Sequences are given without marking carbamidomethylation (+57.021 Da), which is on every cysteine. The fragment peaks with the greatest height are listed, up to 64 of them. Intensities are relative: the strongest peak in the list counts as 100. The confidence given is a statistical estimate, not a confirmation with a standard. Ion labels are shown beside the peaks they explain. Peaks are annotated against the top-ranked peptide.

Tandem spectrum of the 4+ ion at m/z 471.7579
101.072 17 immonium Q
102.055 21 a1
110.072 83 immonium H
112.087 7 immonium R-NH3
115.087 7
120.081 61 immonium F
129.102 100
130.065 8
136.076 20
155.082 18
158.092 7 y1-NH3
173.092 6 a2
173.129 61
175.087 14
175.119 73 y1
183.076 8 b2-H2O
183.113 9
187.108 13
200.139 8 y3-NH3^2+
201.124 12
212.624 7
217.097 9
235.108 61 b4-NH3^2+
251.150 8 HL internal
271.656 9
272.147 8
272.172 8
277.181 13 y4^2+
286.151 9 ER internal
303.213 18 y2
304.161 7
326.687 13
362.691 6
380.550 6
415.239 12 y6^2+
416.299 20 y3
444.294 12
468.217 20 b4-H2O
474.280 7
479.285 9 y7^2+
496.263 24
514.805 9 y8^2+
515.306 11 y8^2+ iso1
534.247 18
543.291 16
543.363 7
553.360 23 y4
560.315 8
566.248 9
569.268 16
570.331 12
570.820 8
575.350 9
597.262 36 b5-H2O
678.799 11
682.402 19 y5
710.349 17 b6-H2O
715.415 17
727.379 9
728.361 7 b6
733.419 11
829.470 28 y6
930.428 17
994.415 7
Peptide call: EAERELQAKFEHLKR (0.99)
Chemical formula: C82H134N26O25; Error: +0.6 ppm; Matched intensity: 52%; From protein: Septin-10 (SEPTIN10, Q9P0V9); Position in protein: 383-397

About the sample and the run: The sample under study is from Homo sapiens. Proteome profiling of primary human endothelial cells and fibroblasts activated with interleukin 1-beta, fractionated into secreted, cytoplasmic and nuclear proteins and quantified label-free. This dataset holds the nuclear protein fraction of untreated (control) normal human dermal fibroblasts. Recorded for this sample: material: primary fibroblasts; treatment: untreated control; extract: nuclear protein fraction; method: LC-MS/MS Q Exactive, data-dependent, label-free. The proteins were cleaved with trypsin. Fragmentation method: HCD.